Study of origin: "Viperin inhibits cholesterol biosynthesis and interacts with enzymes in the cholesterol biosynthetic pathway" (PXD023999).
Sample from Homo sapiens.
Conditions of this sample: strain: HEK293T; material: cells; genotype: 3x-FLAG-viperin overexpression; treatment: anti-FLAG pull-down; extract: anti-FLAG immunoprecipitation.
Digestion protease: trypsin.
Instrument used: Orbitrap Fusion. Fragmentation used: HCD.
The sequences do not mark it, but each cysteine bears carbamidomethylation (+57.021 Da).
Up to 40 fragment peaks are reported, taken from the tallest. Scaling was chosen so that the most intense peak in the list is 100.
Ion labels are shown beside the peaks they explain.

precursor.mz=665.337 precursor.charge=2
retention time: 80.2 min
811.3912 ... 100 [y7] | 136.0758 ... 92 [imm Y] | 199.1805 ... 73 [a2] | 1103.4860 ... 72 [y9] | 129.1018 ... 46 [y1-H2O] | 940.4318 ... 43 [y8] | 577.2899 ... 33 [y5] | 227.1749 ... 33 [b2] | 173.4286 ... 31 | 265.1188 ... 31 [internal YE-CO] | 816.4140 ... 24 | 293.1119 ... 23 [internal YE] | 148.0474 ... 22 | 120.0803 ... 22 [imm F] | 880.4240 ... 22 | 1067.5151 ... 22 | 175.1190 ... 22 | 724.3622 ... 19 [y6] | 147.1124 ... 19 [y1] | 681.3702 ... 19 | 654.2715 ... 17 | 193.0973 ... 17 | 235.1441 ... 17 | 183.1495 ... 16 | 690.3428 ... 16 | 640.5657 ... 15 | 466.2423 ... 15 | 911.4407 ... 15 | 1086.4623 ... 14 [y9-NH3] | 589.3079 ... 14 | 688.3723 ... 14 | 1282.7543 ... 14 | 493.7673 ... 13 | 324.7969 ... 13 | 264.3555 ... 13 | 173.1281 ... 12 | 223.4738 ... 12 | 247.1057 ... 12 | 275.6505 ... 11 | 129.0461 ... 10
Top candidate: LLYESFSNQTK (almost certain)
PTMs: none
Formula: C60H92N14O20
Share of listed intensity explained: 59%
Bonds covered: 6 of 10
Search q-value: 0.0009
Organism: Homo sapiens
Neutral mass: 1328.659 Da
Residues the ladder does not order: S7-T10